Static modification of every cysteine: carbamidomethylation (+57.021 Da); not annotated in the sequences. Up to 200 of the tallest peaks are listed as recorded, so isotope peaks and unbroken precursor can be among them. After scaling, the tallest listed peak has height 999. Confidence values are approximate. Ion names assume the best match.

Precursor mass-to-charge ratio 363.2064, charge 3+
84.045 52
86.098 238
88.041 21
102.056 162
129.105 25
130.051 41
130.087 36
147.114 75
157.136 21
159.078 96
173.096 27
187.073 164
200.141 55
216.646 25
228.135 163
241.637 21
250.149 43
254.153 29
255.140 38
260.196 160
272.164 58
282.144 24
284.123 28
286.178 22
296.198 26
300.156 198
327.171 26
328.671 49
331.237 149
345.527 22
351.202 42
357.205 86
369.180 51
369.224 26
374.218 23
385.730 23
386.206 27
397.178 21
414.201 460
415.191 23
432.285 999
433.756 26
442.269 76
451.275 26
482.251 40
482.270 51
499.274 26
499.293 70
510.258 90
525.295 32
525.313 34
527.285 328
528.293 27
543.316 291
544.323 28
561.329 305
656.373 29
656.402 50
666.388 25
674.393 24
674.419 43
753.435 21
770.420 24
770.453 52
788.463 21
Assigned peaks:
147.114  y(1)
260.196  y(2)
331.237  y(3)
432.285  y(4)
216.646  y(4)^2+
561.329  y(5)
674.419  y(6)
788.463  y(7)
451.275  y(8)^2+
187.073  b(2)
300.156  b(3)
414.201  b(4)
527.285  b(5)
129.105  y(1)-H2O
130.087  y(1)-NH3
543.316  y(5)-H2O
656.402  y(6)-H2O
770.453  y(7)-H2O
385.730  y(7)-H2O^2+
442.269  y(8)-H2O^2+
282.144  b(3)-H2O
397.178  b(4)-NH3
510.258  b(5)-NH3
88.041  a(1)
159.078  a(2)
272.164  a(3)
386.206  a(4)
499.293  a(5)
357.205  precursor-H2O^3+
200.141  internal LN-CO
228.135  internal LN
286.178  internal TAI
84.045  E-H2O immonium
86.098  L/I immonium
102.056  E immonium
528.293  b(5) M+1
544.323  y(5)-H2O M+1
Candidate sequences:
* DALNIETAIK, near certain
Modifications: none
Molecular formula: C47H82N12O17
Error: +4.8 ppm
Backbone bonds with an ion: 8 of 9
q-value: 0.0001

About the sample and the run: Sample origin: Homo sapiens. Proteins were cut into peptides with trypsin. Data were collected on TripleTOF 5600.